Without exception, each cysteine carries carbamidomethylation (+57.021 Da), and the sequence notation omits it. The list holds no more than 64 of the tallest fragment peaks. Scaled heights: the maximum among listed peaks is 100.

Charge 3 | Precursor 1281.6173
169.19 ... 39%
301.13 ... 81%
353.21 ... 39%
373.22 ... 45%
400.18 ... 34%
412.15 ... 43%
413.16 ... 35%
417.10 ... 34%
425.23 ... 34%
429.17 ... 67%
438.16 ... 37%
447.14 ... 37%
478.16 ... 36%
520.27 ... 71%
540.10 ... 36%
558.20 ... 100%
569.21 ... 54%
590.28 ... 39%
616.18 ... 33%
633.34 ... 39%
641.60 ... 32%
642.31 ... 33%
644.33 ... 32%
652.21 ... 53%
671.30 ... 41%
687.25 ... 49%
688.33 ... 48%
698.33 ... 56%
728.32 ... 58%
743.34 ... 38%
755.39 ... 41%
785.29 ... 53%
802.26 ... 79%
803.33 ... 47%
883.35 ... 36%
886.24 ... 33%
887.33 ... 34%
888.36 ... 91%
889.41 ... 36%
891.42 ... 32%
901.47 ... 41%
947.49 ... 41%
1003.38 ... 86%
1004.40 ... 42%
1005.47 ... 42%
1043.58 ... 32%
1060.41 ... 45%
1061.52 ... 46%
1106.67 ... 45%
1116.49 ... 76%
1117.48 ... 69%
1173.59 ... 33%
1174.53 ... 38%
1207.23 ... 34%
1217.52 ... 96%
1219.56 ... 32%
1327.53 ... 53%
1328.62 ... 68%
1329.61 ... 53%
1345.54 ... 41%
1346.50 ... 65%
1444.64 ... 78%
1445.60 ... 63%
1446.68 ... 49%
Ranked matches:
1) MLQM(ox)LGEAGIIEPVVGTDEWNVVQTLDNSEEQGPK [75%]
2) M(ox)LQMLGEAGIIEPVVGTDEWNVVQTLDNSEEQGPK [10%]
The peaks do not settle the modification site.
Source protein: Beta-ketoacyl synthase (Tery_3819, Q10Y11); Residues: 1315-1349; Organism: Trichodesmium erythraeum; Observed mass: 3841.830 Da
Interpreted peaks for the leading candidate: 301.13 y3 +GPK | 429.17 y4 +Q | 558.20 y5 +E | 687.25 y6 +E | 888.36 y8 +NS | 1003.38 y9 +D | 1116.49 y10 +L | 1217.52 y11 +T | 1345.54 y12 +Q | 1444.64 y13 +V | 373.22 b3 +MLQ | 520.27 b4 +M(ox) | 633.34 b5 +L | 1060.41 b10 | 1173.59 b11 +I | 889.41 y8 13C | 1004.40 y9 13C | 1445.60 y13 13C

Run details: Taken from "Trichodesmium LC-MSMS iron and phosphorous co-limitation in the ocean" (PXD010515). Species sampled: Trichodesmium erythraeum IMS101. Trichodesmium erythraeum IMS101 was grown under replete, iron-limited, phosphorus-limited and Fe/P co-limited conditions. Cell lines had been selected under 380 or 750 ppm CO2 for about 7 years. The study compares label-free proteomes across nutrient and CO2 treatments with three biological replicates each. The proteins had been digested by trypsin. The mass spectrometer was Orbitrap Fusion. Fragment m/z values are accurate only to about 0.5.